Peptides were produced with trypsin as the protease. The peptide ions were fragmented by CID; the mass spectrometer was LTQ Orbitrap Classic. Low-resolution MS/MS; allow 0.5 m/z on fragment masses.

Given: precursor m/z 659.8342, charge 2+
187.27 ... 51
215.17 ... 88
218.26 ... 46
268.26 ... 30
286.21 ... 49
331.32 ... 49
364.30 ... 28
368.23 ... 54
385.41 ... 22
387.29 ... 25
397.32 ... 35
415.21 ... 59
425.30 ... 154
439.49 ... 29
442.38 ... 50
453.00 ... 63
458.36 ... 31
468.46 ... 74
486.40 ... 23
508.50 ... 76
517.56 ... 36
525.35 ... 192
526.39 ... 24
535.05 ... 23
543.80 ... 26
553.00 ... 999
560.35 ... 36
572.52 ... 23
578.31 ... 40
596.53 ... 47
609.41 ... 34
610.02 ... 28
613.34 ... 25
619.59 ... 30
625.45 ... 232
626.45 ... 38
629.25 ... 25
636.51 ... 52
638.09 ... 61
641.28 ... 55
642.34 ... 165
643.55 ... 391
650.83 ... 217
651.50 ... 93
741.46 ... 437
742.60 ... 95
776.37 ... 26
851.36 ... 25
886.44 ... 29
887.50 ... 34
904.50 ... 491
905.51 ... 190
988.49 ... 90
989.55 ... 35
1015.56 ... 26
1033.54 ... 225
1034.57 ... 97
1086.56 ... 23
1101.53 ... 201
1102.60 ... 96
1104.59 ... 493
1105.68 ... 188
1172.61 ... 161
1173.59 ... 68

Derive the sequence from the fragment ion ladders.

Precursor: m/z 659.8342; charge: 2+; neutral mass: 1317.654 Da.

y series, C-terminal end first, starting from the mass of water plus a proton (19.018):
y2 218.26: +199.24 = a gap (could be A + K/Q, in either order)
y3 331.32: +113.06 = L/I
y4 468.46: +137.14 = H
y5 525.35: +56.89 = G
y7 741.46: +216.11 = a gap (could be C + L/I, or D + T, or E + S, in either order)
y8 904.50: +163.04 = Y
y9 1033.54: +129.04 = E
y10 1104.59: +71.05 = A
The whole peptide (MH+) lies 214.07 above the last y ion, matching a gap (could be D + V, or L/I + T, in either order)

Start at 1.007 (a proton) and follow the b series from the N-terminus:
b2 215.17: +214.16 = a gap (could be D + V, or L/I + T, in either order)
b3 286.21: +71.04 = A
b4 415.21: +129.00 = E
b5 578.31: +163.10 = Y
b 851.36: +273.05 = a gap (could be S + W, in either order)
b 988.49: +137.13 = H
b 1101.53: +113.04 = L/I
b 1172.61: +71.08 = A
Between the last b ion and the whole peptide (MH+ - H2O): 128.04 = K/Q

Reading, N- to C-terminus: [gap 214.16]AEY[gap 216.11]GHLA(K/Q) (unresolved stretches are given as masses). Read L as L or I.

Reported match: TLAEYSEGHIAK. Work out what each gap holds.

214.16 = TL (calculated 214.132)
216.11 = SE (calculated 216.075)
Calculated mass 1317.656 Da; observed 1317.654 Da.

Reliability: very strong
Fragment matches: 218.26 (y2); 331.32 (y3); 468.46 (y4); 525.35 (y5); 741.46 (y7); 904.50 (y8); 1033.54 (y9); 1104.59 (y10); 553.00 (y10²⁺); 609.41 (y11²⁺); 215.17 (b2); 286.21 (b3); 415.21 (b4); 578.31 (b5); 851.36 (b8); 988.49 (b9); 1101.53 (b10); 1172.61 (b11); 886.44 (y8-H2O); 887.50 (y8-NH3); 1015.56 (y9-H2O); 1086.56 (y10-H2O); 268.26 (b3-H2O); 397.32 (b4-H2O); 560.35 (b5-H2O); 776.37 (b7-H2O); 187.27 (a2); 387.29 (a4); 650.83 (prec-H2O²⁺); 526.39 (y5+i); 742.60 (y7+i); 905.51 (y8+i); 989.55 (b9+i); 1034.57 (y9+i); 1102.60 (b10+i); 1105.68 (y10+i); 1173.59 (b11+i)